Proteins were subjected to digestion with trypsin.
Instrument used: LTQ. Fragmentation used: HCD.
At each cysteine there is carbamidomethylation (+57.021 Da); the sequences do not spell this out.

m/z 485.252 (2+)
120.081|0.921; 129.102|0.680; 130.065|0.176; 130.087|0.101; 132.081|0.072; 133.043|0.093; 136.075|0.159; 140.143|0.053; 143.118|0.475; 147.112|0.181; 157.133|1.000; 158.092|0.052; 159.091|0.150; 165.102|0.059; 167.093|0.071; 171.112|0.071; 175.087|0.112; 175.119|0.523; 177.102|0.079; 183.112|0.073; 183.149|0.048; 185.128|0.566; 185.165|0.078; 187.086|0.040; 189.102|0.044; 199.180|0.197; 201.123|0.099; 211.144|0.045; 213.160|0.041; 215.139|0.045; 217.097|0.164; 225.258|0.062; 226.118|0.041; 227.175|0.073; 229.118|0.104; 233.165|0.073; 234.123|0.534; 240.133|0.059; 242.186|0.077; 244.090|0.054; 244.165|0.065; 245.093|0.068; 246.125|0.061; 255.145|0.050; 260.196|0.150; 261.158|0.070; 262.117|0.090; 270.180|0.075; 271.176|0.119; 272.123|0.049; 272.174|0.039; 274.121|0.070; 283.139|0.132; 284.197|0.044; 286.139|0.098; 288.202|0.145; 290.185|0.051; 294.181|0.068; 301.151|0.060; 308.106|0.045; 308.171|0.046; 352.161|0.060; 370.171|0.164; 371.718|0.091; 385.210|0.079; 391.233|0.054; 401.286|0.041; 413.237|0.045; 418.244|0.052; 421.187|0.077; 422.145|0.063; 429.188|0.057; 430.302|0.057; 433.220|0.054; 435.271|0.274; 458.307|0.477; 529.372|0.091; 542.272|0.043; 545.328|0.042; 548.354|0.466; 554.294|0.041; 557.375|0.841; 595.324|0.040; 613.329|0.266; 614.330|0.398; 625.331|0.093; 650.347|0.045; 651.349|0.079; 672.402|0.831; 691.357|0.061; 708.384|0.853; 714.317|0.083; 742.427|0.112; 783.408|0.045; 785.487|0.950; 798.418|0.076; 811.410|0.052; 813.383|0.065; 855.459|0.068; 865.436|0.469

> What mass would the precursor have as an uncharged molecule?
M = (m/z − 1.00728) × 2 = 968.489 Da.

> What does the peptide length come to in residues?
7 residues in total.

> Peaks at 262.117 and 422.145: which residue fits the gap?
The two peaks differ by 160.028; this matches cysteine (C) with carbamidomethylation, residue mass 160.031.

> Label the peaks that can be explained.
imm. F = 120.081; y5 = 708.384; a2 = 234.123; y1 = 175.119; y4 = 548.354; y3 = 435.271; y2 = 288.202; y2-NH3 = 271.176; imm. C(cam) = 133.043; b2 = 262.117; internal FCL = 421.187; y6 = 855.459; b2-NH3 = 245.093; b3 = 422.145; y5-NH3 = 691.357; y3-NH3 = 418.244; y1-NH3 = 158.092

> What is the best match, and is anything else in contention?
NFCLFLR
Conf.: 0.99

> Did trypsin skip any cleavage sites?
None present.

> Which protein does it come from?
Protein RISC-INTERACTING CLEARING 3'-5' EXORIBONUCLEASE 1 (RICE1, Q9SF21), residues 77 to 83 (shared; other genes: 1).

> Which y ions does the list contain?
y1, y2, y3, y4, y5 and y6.

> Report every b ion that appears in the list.
b2 and b3.